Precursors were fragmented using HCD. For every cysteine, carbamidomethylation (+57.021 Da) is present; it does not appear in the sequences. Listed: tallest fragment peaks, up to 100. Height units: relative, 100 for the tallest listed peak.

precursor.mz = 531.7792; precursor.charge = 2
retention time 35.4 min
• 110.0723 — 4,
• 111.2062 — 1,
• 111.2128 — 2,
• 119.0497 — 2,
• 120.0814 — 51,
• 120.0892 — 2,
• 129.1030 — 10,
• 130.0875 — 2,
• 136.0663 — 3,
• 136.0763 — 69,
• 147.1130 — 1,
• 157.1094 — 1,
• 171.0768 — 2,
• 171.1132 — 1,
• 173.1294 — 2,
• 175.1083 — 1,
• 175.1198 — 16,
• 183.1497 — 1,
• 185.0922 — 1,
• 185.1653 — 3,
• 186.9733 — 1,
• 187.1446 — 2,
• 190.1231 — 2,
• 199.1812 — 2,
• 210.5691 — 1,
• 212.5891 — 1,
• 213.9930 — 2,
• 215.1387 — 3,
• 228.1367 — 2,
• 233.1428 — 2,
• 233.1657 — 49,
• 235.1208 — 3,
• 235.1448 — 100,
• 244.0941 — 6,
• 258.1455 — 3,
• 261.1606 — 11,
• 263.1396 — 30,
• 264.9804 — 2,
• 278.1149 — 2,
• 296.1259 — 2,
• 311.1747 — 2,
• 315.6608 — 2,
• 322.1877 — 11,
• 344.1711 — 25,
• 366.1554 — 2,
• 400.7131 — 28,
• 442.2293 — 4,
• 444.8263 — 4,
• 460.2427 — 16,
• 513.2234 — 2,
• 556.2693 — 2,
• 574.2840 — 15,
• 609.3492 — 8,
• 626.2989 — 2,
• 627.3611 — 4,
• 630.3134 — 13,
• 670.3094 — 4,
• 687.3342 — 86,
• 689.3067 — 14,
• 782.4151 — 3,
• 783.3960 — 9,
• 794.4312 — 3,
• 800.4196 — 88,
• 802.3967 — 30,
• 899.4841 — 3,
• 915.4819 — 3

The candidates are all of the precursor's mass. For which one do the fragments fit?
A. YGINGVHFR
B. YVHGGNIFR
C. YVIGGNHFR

Best fit: C

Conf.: 99%
Fragment matches: 235.1448 = a2 | 800.4196 = y7 | 687.3342 = y6 | 136.0763 = immonium Y | 120.0814 = immonium F | 263.1396 = b2 | 400.7131 = y7^2 | 344.1711 = y6^2 | 175.1198 = y1 | 630.3134 = y5 | 322.1877 = y2 | 783.3960 = y7-NH3 | 670.3094 = y6-NH3 | 110.0723 = immonium H | 899.4841 = y8 | 556.2693 = y4-NH3 | 315.6608 = y5^2 | 366.1554 = internal GGNH | 228.1367 = internal IGG | 171.1132 = internal IG | 157.1094 = y1-H2O